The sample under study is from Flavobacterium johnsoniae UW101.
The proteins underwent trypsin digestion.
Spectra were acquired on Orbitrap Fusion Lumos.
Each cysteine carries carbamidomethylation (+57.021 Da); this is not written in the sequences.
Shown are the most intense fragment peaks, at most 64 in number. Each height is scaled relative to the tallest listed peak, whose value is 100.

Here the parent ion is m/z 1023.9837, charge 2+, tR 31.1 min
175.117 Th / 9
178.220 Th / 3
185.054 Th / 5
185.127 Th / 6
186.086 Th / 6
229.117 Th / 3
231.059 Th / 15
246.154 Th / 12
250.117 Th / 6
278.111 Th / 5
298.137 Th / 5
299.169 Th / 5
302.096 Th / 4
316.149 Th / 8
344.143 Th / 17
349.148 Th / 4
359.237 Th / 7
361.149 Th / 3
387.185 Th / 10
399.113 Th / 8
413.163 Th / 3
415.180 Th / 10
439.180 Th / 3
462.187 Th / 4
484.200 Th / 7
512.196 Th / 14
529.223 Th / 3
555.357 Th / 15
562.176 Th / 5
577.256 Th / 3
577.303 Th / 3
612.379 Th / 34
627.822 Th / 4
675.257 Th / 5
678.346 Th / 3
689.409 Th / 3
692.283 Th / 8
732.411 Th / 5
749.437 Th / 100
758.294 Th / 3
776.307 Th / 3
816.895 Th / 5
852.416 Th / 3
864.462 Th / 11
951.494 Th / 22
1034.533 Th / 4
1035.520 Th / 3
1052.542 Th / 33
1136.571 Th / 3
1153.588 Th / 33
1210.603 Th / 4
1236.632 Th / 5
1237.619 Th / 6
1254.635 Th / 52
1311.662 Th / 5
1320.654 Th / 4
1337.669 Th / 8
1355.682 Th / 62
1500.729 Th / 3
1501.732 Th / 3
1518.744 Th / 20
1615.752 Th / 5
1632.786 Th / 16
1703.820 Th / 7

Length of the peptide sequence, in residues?
Peptide length = 19 residues.

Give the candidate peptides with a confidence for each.
N[+0.9840]DIANYTTTTSDHGPVIAR
Conf.: highly likely
Not ruled out: none

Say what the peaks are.
mz,ion
749.437,y7+
1355.682,y13+
1254.635,y12+
612.379,y6+
1153.588,y11+
1052.542,y10+
951.494,y9+
1518.744,y14+
344.143,b3+
1632.786,y15+
231.059,b2+
555.357,y5+
512.196,b5-NH3+
246.154,y2+
864.462,y8+
387.185,a4+
415.180,b4+
175.117,y1+
316.149,a3+
1337.669,y13-H2O+
692.283,b6+
359.237,y3+
1703.820,y16+
185.127,internal-IA
186.086,internal-AN
250.117,internal-NY-CO
1237.619,y12-NH3+
299.169,internal-IAN
732.411,y7-NH3+
1236.632,y12-H2O+
278.111,internal-NY
675.257,b6-NH3+
816.895,y15++
1615.752,y15-NH3+
349.148,internal-ANY
627.822,y12++
1034.533,y10-H2O+
529.223,b5+
1501.732,y14-H2O+ M+1
852.416,y16++
577.303,y11++
678.346,y13++
1500.729,y14-H2O+
1035.520,y10-NH3+
1136.571,y11-NH3+
229.117,internal-DI
776.307,b7-NH3+

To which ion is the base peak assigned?
The peak at m/z 749.437 comes from y7+, that is, the last 7 residues (HGPVIAR), charge 1+.

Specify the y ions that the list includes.
y1, y2, y3, y5, y6, y7, y8, y9, y10, y11, y12, y13, y14, y15 and y16.